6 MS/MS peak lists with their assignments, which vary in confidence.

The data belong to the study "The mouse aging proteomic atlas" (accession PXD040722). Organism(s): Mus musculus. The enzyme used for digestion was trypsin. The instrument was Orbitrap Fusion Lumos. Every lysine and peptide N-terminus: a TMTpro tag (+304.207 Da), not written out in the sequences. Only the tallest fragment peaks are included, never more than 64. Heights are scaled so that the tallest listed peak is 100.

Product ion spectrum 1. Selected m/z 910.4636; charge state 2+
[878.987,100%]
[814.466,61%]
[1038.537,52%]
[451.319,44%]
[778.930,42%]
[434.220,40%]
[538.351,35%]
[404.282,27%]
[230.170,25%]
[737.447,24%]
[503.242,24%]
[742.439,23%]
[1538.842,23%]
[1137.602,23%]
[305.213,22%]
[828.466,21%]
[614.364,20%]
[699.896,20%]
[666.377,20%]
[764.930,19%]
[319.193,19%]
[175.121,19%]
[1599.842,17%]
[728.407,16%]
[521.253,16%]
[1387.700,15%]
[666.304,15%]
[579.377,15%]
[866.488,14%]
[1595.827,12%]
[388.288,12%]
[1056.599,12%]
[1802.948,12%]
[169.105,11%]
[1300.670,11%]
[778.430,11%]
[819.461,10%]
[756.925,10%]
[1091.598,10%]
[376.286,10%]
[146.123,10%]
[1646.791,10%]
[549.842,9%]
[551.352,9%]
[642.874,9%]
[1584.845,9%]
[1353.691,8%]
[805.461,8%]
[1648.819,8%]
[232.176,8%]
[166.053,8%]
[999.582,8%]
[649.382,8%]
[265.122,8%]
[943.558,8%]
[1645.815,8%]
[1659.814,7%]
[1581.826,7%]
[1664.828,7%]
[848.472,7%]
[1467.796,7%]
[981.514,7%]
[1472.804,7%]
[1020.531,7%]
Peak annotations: none made
Shortlist: no confident match

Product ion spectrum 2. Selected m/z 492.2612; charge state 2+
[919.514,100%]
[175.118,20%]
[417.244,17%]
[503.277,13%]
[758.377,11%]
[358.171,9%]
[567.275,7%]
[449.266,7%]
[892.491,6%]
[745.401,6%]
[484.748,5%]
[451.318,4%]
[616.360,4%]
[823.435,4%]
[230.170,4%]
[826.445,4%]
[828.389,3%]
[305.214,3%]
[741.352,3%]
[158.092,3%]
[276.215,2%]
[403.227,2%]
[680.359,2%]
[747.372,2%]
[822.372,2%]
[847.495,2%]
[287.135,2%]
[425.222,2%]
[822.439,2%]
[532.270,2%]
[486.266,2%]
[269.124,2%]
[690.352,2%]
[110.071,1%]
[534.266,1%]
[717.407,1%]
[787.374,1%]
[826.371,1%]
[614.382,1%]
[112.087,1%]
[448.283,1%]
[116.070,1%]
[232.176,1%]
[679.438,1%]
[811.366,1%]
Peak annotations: none made
Shortlist: unknown

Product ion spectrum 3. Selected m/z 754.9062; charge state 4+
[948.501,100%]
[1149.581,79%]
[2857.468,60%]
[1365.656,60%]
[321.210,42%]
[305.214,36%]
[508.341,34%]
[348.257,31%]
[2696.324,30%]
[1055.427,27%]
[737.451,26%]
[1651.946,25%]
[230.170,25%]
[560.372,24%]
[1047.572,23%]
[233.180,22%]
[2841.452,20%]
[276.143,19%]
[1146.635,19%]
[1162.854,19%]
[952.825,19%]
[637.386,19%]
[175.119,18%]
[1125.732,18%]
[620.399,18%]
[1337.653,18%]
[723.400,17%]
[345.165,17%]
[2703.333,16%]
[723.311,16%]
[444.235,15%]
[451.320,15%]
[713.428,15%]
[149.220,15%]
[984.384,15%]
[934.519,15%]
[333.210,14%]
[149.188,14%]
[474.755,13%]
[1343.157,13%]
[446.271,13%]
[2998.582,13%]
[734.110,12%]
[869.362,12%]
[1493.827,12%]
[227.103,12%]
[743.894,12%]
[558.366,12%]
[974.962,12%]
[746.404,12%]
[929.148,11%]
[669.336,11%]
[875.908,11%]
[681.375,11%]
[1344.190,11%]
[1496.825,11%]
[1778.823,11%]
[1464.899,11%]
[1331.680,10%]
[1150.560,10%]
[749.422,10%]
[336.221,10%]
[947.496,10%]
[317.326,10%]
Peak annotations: 305.21 tag ion, 451.32 y1, 508.34 y2, 620.40 y6^2, 637.39 y3, 713.43 y8^2, 934.52 y12^2, 1149.58 b9, 1337.65 a11, 1365.66 b11, 1651.95 y10
Shortlist:
- GRGTPSSSDSEPEGELGKEGK (prob. 0.90)
Cleavages seen: 7 of 20
Order not shown by the fragments: G1-D9, S10-E11, P12-E13, G14-E15, L16-K18

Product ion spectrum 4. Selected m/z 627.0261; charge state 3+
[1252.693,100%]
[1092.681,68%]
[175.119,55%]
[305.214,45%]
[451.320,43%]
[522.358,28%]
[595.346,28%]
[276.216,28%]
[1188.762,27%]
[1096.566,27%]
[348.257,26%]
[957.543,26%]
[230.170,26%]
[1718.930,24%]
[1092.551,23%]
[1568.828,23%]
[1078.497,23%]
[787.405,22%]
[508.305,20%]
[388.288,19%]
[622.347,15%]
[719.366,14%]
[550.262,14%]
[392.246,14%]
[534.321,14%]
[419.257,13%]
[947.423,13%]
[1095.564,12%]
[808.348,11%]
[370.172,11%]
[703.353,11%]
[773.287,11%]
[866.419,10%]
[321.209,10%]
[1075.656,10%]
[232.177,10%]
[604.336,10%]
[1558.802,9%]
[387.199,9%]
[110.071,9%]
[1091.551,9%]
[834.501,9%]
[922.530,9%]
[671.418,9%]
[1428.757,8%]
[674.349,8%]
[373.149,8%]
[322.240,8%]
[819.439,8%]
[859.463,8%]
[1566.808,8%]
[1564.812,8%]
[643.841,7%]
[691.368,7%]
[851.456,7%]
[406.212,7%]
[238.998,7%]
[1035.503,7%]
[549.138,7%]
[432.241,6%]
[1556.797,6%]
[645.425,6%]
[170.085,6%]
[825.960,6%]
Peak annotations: 305.21 tag ion, 419.26 b1, 451.32 y1, 522.36 y2, 643.84 b9^2, 671.42 b3-NH3, 922.53 y6, 957.54 b6, 1428.76 b11
Shortlist:
- NLRPGDSQNAAK (prob. 0.75)

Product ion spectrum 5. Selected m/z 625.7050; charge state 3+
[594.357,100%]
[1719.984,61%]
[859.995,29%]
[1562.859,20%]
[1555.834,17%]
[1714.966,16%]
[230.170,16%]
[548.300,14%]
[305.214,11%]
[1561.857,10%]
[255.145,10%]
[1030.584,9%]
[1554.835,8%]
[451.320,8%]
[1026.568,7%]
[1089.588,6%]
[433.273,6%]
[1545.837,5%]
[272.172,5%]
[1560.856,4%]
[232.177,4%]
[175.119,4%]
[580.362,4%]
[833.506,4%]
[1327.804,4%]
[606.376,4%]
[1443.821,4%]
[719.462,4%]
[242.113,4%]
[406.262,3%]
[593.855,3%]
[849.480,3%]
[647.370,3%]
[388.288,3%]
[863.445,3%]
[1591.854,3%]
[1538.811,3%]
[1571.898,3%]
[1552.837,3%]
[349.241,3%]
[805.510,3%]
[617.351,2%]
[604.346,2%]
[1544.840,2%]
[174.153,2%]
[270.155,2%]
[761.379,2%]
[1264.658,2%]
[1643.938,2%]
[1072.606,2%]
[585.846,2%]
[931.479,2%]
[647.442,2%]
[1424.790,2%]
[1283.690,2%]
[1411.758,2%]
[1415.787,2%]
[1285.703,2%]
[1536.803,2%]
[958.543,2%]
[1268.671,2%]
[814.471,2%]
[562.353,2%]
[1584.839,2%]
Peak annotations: 305.21 tag ion, 433.27 b1, 451.32 y1, 548.30 b2, 562.35 y2-H2O, 580.36 y2, 647.37 b3, 863.45 b5, 1327.80 y6, 1424.79 b7
Shortlist:
- QDVSEKEK (prob. 0.90)
Cleavages seen: 6 of 7
Order not shown by the fragments: S4-E5

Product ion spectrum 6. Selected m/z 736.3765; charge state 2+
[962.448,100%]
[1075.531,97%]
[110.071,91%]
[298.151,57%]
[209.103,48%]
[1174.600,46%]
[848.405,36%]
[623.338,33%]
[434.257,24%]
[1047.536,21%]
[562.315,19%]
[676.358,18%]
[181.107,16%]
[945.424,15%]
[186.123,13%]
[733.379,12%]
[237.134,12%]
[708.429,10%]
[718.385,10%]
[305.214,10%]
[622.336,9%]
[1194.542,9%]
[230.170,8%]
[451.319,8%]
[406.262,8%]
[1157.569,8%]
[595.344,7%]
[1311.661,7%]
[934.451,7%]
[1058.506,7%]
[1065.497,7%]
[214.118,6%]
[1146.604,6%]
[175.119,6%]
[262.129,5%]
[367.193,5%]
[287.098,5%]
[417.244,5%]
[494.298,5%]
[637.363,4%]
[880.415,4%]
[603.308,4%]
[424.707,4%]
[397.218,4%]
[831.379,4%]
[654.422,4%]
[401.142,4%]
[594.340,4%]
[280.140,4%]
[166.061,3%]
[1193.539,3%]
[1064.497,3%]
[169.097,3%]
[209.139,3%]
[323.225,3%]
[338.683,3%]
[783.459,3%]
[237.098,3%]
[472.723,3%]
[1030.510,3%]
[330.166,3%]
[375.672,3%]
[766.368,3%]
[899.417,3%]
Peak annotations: none made
Shortlist: unassigned